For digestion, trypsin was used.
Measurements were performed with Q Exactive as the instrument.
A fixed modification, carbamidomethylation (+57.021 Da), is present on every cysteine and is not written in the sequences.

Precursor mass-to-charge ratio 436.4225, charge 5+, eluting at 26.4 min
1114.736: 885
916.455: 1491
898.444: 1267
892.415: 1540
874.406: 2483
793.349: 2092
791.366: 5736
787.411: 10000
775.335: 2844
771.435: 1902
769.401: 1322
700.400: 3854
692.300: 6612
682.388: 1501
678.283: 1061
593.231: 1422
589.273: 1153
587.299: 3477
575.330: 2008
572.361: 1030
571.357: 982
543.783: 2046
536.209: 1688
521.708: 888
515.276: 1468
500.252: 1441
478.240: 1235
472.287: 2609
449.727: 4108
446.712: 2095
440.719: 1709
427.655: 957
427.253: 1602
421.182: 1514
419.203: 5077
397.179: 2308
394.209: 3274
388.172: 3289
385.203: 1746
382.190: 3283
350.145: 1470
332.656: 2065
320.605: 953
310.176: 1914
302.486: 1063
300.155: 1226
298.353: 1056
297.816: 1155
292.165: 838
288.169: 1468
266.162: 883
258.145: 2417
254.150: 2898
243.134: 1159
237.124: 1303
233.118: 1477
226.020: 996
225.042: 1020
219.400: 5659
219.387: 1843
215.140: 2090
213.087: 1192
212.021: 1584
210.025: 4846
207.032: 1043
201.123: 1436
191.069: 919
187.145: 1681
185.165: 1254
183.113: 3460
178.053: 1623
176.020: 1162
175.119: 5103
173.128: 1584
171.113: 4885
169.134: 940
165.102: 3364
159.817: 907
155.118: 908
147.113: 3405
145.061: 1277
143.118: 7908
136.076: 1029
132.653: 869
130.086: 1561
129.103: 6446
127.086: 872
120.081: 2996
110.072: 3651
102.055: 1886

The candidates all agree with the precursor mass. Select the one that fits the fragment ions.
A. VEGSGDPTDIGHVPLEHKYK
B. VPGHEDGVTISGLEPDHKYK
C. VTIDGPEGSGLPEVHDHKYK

The answer is B. The counts of b and y ions that match are 4 for A, 15 for B and 5 for C.

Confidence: almost certain
Peak identities:
m/z 102.055: immonium E
m/z 110.072: immonium H
m/z 129.103: y1-18
m/z 130.086: y1-17
m/z 136.076: immonium Y
m/z 147.113: y1
m/z 169.134: a2
m/z 254.150: b3
m/z 258.145: int. GVT
m/z 288.169: y4(2+)
m/z 292.165: y2-18
m/z 300.155: int. GLE
m/z 310.176: y2
m/z 350.145: int. PDH
m/z 385.203: y6-18(2+)
m/z 394.209: y6(2+)
m/z 421.182: int. PGHE
m/z 446.712: b9(2+)
m/z 449.727: y7-18(2+)
m/z 478.240: int. PDHK
m/z 515.276: y8(2+)
m/z 536.209: int. PGHED
m/z 543.783: y9(2+)
m/z 575.330: y4
m/z 587.299: y10(2+)
m/z 593.231: int. PGHEDG
m/z 692.300: b7
m/z 769.401: y6-18
m/z 787.411: y6
m/z 791.366: b8
m/z 874.406: b9-18
m/z 892.415: b9
m/z 898.444: y7-18
m/z 916.455: y7